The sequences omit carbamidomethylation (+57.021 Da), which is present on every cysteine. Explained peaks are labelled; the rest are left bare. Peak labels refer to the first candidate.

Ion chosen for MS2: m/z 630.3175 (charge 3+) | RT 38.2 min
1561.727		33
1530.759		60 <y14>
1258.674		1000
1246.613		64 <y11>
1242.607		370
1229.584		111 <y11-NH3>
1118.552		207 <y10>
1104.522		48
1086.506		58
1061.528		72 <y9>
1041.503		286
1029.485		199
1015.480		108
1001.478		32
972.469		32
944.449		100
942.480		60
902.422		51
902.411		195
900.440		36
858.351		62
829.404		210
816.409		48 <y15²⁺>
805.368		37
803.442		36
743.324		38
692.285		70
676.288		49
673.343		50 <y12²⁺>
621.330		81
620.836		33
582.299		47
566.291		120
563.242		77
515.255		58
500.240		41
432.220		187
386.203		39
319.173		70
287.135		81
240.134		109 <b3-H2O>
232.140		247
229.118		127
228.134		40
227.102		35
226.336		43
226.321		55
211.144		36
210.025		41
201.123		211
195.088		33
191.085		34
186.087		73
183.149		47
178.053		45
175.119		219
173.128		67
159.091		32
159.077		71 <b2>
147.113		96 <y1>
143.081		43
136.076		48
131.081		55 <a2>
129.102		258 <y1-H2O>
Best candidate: GTVTGQVQGPEEKVNSMK
Estimated confidence: high
Also possible: n/a
Modifications: none; Molecular formula: C78H133N23O29S; Monoisotopic mass: 1887.9360 Da; Mass error: -2.8 ppm; Cleavages seen: 8 of 17; Neutral mass: 1887.931 Da; Order taken from the database: G1-T2, G5-Q6, P10-M17

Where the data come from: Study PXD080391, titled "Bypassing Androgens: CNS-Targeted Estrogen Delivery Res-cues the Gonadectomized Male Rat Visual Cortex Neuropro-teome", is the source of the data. The biological source of the sample is Rattus norvegicus. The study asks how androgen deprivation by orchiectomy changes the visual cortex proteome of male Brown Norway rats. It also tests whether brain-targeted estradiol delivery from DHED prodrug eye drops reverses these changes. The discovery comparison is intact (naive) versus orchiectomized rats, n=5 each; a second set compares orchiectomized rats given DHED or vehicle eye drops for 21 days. Digestion protease: trypsin. Data acquired on Orbitrap Exploris 480.